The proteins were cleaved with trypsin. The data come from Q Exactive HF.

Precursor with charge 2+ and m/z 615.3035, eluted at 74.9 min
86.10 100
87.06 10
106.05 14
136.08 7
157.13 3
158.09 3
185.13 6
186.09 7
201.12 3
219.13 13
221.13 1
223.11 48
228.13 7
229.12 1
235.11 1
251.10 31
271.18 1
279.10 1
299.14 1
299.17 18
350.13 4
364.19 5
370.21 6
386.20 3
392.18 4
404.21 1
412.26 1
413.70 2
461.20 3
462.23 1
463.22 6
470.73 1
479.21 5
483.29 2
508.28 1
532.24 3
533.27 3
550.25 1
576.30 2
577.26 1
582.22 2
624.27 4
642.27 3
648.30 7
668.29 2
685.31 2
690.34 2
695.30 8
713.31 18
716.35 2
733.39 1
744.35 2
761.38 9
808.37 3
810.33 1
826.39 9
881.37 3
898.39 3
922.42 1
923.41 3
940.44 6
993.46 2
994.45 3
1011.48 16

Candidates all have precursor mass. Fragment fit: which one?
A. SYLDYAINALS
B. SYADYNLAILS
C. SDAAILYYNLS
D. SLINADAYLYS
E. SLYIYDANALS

Answer: A, SYLDYAINALS.

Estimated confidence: 0.99
Peak assignments:
- 106.05: y1
- 219.13: y2
- 404.21: y4
- 251.10: b2
- 364.19: b3
- 479.21: b4
- 642.27: b5
- 713.31: b6
- 826.39: b7
- 940.44: b8
- 1011.48: b9
- 201.12: y2-18
- 386.20: y4-18
- 733.39: y7-18
- 461.20: b4-18
- 624.27: b5-18
- 695.30: b6-18
- 922.42: b8-18
- 923.41: b8-17
- 993.46: b9-18
- 994.45: b9-17
- 223.11: a2
- 157.13: internal-AI-28
- 158.09: internal-NA-28
- 185.13: internal-AI
- 186.09: internal-NA
- 228.13: internal-IN
- 229.12: internal-LD
- 235.11: internal-YA
- 279.10: internal-DY
- 299.17: internal-AIN
- 350.13: internal-DYA
- 370.21: internal-AINA
- 392.18: internal-YLD
- 412.26: internal-INAL
- 462.23: internal-YAIN
- 463.22: internal-LDYA
- 86.10: L/I immonium
- 87.06: N immonium
- 136.08: Y immonium